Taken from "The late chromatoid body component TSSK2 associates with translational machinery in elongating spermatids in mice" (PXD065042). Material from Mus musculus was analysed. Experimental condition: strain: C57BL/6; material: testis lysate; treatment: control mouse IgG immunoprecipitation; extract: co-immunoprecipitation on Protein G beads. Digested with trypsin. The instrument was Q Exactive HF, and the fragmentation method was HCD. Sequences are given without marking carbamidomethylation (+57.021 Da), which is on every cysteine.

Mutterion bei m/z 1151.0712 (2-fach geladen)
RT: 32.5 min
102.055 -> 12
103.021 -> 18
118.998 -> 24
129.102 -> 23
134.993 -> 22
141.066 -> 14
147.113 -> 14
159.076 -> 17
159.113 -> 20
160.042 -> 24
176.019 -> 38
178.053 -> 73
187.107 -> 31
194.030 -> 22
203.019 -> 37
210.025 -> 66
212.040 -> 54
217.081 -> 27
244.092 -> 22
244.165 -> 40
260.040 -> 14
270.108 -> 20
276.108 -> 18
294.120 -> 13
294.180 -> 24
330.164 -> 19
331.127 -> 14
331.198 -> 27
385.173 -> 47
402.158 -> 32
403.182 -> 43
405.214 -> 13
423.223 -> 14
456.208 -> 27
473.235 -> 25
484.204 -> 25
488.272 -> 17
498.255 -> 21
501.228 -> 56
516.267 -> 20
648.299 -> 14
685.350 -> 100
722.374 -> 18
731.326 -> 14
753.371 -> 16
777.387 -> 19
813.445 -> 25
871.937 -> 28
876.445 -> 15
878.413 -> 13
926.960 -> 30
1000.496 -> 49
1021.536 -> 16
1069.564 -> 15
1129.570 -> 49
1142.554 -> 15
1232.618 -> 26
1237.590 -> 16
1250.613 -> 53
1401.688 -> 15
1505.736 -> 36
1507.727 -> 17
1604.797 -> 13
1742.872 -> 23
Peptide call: unassigned
Measured neutral mass: 2300.128 Da